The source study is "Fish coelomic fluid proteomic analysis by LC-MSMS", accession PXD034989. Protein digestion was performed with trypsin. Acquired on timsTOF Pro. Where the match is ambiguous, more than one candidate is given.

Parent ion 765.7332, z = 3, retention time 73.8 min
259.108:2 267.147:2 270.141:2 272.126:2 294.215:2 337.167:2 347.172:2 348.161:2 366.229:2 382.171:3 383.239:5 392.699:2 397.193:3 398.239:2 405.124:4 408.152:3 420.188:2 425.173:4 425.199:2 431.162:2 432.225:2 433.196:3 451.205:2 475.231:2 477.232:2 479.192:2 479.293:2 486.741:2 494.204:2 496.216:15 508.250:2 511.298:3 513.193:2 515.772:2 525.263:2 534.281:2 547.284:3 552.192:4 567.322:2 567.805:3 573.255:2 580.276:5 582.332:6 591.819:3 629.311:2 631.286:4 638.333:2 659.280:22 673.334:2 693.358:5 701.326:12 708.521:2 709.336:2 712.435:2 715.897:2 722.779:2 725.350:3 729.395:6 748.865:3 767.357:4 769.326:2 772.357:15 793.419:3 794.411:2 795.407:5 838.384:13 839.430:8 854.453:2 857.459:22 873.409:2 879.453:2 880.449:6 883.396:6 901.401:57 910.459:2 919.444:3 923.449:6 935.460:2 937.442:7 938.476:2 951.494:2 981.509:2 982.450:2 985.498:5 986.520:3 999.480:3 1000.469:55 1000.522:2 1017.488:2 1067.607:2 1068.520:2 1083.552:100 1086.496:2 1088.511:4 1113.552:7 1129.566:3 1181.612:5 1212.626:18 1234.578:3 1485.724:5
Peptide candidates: {"DATHAYLEVIVPEQFAQHVK": "99%"}
Modifications: none
Error: +3.6 ppm
Share of listed intensity explained: 62%
Bond coverage: 13 of 19
Stretches of unproven order: D1-H4, P12-E13, H18-K20
Fragment annotation: 383.239 y3+; 511.298 y4+; 582.332 y5+; 729.395 y6+; 857.459 y7+; 1083.552 y9+; 591.819 y10++; 425.173 b4+; 496.216 b5+; 659.280 b6+; 772.357 b7+; 901.401 b8+; 451.205 b8++; 1000.469 b9+; 1113.552 b10+; 1212.626 b11+; 883.396 b8-H2O+; 982.450 b9-H2O+; 873.409 a8+; 347.172 int(QFA); 475.231 int(QFAQ); 477.232 int(AYLE); 701.326 int(PEQFAQ)